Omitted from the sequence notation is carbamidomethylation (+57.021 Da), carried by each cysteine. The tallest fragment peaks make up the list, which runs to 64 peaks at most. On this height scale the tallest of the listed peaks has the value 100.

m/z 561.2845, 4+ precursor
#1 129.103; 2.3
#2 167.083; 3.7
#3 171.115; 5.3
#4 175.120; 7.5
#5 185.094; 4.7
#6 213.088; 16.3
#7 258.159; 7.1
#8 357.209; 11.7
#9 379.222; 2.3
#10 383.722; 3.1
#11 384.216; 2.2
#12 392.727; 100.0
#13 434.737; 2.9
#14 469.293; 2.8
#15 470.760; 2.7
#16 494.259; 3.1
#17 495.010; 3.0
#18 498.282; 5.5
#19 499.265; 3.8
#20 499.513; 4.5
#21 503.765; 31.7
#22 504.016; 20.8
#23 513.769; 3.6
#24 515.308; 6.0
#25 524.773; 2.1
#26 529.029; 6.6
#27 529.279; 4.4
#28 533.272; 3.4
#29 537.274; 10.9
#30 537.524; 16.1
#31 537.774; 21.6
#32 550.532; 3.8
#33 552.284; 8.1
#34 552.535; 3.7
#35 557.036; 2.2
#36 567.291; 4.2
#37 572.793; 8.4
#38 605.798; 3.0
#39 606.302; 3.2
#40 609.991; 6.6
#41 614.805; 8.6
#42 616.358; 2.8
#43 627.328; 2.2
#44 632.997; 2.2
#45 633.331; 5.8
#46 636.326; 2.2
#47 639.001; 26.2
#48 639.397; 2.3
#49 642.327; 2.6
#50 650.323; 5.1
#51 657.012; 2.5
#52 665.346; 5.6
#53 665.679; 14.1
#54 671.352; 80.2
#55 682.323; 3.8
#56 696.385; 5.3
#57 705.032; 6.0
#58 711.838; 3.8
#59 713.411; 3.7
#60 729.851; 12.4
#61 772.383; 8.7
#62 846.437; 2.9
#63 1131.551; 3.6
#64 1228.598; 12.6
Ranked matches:
1) [Acetyl]-STPSKRPSSQASSDAPTPSRR (99%)
Theoretical neutral mass: 2241.1098 Da | Precursor mass error: -0.4 ppm | Explained intensity: 70% | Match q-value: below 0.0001 | From protein: DNA replication licensing factor MCM4 (LOC113503128, A0A7E5WIZ7) | Residues: 2-22 | Organism: Trichoplusia ni
Fragment assignments:
#1 129.103; 2.3 = unknown
#2 167.083; 3.7 = int PS-H2O
#3 171.115; 5.3 = unknown
#4 175.120; 7.5 = y1
#5 185.094; 4.7 = int PS
#6 213.088; 16.3 = b2-H2O
#7 258.159; 7.1 = y4^2
#8 357.209; 11.7 = y6^2
#9 379.222; 2.3 = unknown
#10 383.722; 3.1 = y7-H2O^2
#11 384.216; 2.2 = y7-NH3^2
#12 392.727; 100.0 = y7^2
#13 434.737; 2.9 = unknown
#14 469.293; 2.8 = int PSKR
#15 470.760; 2.7 = unknown
#16 494.259; 3.1 = unknown
#17 495.010; 3.0 = unknown
#18 498.282; 5.5 = y4-NH3
#19 499.265; 3.8 = unknown
#20 499.513; 4.5 = unknown
#21 503.765; 31.7 = y19^4
#22 504.016; 20.8 = y19^4 isotope
#23 513.769; 3.6 = unknown
#24 515.308; 6.0 = y4
#25 524.773; 2.1 = unknown
#26 529.029; 6.6 = y20^4
#27 529.279; 4.4 = y20^4 isotope
#28 533.272; 3.4 = unknown
#29 537.274; 10.9 = y10^2
#30 537.524; 16.1 = unknown
#31 537.774; 21.6 = unknown
#32 550.532; 3.8 = unknown
#33 552.284; 8.1 = unknown
#34 552.535; 3.7 = unknown
#35 557.036; 2.2 = precursor-NH3^4
#36 567.291; 4.2 = y16^3
#37 572.793; 8.4 = y11^2
#38 605.798; 3.0 = unknown
#39 606.302; 3.2 = unknown
#40 609.991; 6.6 = y17^3
#41 614.805; 8.6 = unknown
#42 616.358; 2.8 = y5
#43 627.328; 2.2 = unknown
#44 632.997; 2.2 = unknown
#45 633.331; 5.8 = unknown
#46 636.326; 2.2 = unknown
#47 639.001; 26.2 = y18^3
#48 639.397; 2.3 = unknown
#49 642.327; 2.6 = unknown
#50 650.323; 5.1 = unknown
#51 657.012; 2.5 = unknown
#52 665.346; 5.6 = unknown
#53 665.679; 14.1 = unknown
#54 671.352; 80.2 = y19^3
#55 682.323; 3.8 = unknown
#56 696.385; 5.3 = y6-NH3
#57 705.032; 6.0 = y20^3
#58 711.838; 3.8 = unknown
#59 713.411; 3.7 = y6
#60 729.851; 12.4 = b14^2
#61 772.383; 8.7 = y15^2
#62 846.437; 2.9 = unknown
#63 1131.551; 3.6 = unknown
#64 1228.598; 12.6 = unknown

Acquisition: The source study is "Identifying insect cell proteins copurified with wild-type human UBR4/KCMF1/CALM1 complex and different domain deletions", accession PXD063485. The biological material was derived from Trichoplusia ni. The sample: strain: High Five cells; material: purified recombinant human UBR4/KCMF1/CALM1 complex with copurified insect proteins; extract: HisTrap affinity and size-exclusion purification. Enzyme used for proteolysis: trypsin. Instrument and fragmentation method: Orbitrap Exploris 480, HCD.